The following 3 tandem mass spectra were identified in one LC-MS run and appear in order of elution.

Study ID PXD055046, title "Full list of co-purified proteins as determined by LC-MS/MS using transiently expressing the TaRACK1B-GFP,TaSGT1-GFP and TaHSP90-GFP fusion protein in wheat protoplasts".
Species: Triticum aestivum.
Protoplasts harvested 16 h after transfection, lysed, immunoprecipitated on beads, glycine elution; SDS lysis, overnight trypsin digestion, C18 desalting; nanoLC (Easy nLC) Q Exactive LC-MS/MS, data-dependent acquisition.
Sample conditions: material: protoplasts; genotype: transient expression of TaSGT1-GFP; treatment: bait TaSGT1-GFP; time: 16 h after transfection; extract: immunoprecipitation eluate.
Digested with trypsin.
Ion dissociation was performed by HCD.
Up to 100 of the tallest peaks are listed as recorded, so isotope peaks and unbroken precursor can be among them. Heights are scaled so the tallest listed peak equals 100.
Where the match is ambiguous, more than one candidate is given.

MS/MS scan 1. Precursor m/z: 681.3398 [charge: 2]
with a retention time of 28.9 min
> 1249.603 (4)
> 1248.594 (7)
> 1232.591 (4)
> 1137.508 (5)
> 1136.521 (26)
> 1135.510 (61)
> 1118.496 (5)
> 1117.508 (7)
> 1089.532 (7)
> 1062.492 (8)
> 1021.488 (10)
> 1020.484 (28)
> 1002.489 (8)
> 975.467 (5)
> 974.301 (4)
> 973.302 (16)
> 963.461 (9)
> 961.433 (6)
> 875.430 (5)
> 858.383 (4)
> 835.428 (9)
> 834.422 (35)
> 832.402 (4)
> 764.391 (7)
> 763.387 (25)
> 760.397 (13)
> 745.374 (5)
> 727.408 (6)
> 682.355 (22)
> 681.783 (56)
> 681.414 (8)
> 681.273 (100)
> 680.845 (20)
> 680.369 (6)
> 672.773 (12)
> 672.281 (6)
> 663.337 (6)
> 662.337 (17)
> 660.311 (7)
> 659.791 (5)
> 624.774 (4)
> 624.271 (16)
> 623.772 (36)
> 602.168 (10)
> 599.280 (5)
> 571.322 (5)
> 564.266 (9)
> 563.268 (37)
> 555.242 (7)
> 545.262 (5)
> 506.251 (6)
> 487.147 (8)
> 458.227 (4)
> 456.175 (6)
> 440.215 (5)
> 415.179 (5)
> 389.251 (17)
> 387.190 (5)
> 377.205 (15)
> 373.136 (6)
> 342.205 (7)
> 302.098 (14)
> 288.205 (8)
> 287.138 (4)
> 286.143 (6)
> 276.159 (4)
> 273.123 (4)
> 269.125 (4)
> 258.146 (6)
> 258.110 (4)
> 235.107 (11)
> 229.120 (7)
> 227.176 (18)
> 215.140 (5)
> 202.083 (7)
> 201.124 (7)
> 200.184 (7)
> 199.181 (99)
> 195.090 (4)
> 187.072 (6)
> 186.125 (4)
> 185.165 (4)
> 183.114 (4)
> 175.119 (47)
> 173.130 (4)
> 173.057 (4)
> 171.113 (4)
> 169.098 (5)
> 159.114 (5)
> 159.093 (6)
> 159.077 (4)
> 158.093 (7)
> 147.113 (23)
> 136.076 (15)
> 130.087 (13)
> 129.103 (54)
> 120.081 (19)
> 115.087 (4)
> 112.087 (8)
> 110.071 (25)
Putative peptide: LLDGEATVGETEK, very strong
Peak labels: 147.11 -> y1+, 276.16 -> y2+, 377.21 -> y3+, 506.25 -> y4+, 563.27 -> y5+, 662.34 -> y6+, 763.39 -> y7+, 834.42 -> y8+, 963.46 -> y9+, 1020.48 -> y10+, 1135.51 -> y11+, 1248.59 -> y12+, 227.18 -> b2+, 342.21 -> b3+, 129.10 -> y1-H2O+, 130.09 -> y1-NH3+, 258.15 -> y2-H2O+, 545.26 -> y5-H2O+, 745.37 -> y7-H2O+, 1002.49 -> y10-H2O+, 1117.51 -> y11-H2O+, 1118.50 -> y11-NH3+, 199.18 -> a2+, 159.08 -> internal GE-CO, 173.06 -> internal DG, 173.13 -> internal TV-CO, 183.11 -> internal TV-H2O, 187.07 -> internal GE, 201.12 -> internal TV, 229.12 -> internal LD, 258.11 -> internal GEA, 286.14 -> internal LDG, 302.10 -> internal DGE, 373.14 -> internal DGEA, 387.19 -> internal TVGE, 200.18 -> a2+ isotope, 564.27 -> y5+ isotope, 663.34 -> y6+ isotope, 764.39 -> y7+ isotope, 835.43 -> y8+ isotope, 1021.49 -> y10+ isotope, 1136.52 -> y11+ isotope, 1249.60 -> y12+ isotope

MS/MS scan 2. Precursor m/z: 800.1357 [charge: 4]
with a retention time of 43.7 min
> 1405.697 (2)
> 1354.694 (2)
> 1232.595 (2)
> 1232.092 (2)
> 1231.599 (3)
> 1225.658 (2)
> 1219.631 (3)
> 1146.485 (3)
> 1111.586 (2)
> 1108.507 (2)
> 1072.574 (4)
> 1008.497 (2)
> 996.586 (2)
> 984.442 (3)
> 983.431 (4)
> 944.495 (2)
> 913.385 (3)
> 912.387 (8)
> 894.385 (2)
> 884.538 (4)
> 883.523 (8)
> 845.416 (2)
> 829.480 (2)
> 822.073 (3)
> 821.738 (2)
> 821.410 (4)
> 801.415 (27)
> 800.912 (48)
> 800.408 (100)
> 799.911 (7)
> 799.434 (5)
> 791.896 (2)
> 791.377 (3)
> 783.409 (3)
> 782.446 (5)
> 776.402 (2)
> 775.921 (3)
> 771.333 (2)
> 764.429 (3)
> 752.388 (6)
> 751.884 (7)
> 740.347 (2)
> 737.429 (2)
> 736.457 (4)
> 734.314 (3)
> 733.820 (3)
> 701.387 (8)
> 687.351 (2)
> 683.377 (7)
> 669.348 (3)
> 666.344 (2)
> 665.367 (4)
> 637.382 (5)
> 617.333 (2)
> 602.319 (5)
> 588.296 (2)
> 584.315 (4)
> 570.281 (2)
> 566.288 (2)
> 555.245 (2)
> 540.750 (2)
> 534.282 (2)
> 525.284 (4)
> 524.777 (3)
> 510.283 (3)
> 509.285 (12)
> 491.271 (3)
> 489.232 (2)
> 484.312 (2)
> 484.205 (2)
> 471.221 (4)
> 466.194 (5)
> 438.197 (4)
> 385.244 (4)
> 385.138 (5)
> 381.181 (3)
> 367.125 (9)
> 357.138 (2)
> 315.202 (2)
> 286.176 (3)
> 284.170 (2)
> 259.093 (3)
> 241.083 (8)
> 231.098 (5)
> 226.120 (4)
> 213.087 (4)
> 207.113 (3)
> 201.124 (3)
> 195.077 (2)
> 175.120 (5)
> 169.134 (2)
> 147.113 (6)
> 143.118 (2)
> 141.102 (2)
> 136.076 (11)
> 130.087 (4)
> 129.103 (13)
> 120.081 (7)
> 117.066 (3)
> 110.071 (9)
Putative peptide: EEGSVYAPSFDHGVGDPVENDIFVKPQHK, strong
Peak labels: 147.11 -> y1+, 284.17 -> y2+, 509.29 -> y4+, 637.38 -> y5+, 736.46 -> y6+, 883.52 -> y7+, 996.59 -> y8+, 1225.66 -> y10+, 1354.69 -> y11+, 775.92 -> y13++, 1231.60 -> y22++, 821.41 -> y22+++, 259.09 -> b2+, 129.10 -> y1-H2O+, 130.09 -> y1-NH3+, 491.27 -> y4-H2O+, 669.35 -> y11-NH3++, 241.08 -> b2-H2O+, 385.14 -> b4-H2O+, 484.21 -> b5-H2O+, 231.10 -> a2+, 555.25 -> internal PVEND, 110.07 -> imm H, 120.08 -> imm F, 136.08 -> imm Y, 510.28 -> y4+ isotope, 821.74 -> y22+++ isotope, 822.07 -> y22+++ 2nd isotope, 1232.09 -> y22++ isotope, 1232.60 -> y22++ 2nd isotope

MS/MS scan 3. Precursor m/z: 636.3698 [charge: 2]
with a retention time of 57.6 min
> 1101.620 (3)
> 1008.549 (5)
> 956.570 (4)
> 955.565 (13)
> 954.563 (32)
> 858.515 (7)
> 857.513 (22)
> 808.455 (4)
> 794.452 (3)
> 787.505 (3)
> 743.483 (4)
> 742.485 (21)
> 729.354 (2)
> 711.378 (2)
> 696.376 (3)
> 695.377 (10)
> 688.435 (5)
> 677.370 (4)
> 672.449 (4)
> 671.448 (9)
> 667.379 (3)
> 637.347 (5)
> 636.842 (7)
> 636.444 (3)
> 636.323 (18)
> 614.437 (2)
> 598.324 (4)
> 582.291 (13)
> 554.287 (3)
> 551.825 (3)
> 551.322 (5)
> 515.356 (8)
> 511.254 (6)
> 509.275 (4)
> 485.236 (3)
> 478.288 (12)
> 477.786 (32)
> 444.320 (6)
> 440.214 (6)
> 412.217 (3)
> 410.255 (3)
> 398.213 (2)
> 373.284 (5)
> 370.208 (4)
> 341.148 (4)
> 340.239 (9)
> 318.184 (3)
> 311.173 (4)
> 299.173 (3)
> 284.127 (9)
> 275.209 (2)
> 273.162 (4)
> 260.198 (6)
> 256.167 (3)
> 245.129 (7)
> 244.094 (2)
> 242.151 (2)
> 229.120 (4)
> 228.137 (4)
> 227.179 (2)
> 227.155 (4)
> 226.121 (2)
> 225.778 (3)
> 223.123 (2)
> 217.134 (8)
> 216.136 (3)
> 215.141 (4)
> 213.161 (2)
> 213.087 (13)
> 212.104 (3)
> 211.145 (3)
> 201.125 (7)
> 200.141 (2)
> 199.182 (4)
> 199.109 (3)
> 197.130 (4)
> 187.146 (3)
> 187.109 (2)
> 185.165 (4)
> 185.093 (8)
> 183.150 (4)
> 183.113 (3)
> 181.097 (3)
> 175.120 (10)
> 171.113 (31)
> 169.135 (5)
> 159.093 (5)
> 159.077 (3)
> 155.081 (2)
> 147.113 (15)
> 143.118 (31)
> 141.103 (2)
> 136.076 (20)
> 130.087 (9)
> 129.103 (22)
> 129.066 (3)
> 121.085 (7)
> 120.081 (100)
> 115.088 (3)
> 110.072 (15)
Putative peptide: AVFPDAGVAALLK, very strong
Peak labels: 147.11 -> y1+, 260.20 -> y2+, 373.28 -> y3+, 444.32 -> y4+, 515.36 -> y5+, 671.45 -> y7+, 742.49 -> y8+, 857.51 -> y9+, 954.56 -> y10+, 477.79 -> y10++, 551.32 -> y11++, 171.11 -> b2+, 318.18 -> b3+, 129.10 -> y1-H2O+, 130.09 -> y1-NH3+, 143.12 -> a2+, 129.07 -> internal AG, 185.09 -> internal PD-CO, 213.09 -> internal PD, 217.13 -> internal FP-CO, 228.14 -> internal AGV, 242.15 -> internal VAA, 244.09 -> internal DAG, 245.13 -> internal FP, 256.17 -> internal AAL, 284.13 -> internal PDA, 299.17 -> internal AGVA, 341.15 -> internal PDAG, 440.21 -> internal PDAGV, 511.25 -> internal PDAGVA, 120.08 -> imm F, 121.09 -> imm F isotope, 478.29 -> y10++ isotope, 551.83 -> y11++ isotope, 672.45 -> y7+ isotope, 743.48 -> y8+ isotope, 858.52 -> y9+ isotope, 955.57 -> y10+ isotope, 956.57 -> y10+ 2nd isotope
Apparently also in the isolation window: VPTPNVSVVDLVVQVSKK/3 at m/z 636.71, with 197.13 -> b2+, 275.21 -> y2+, 509.28 -> b5+, 688.44 -> y6+, 695.38 -> b7+, 787.51 -> y7+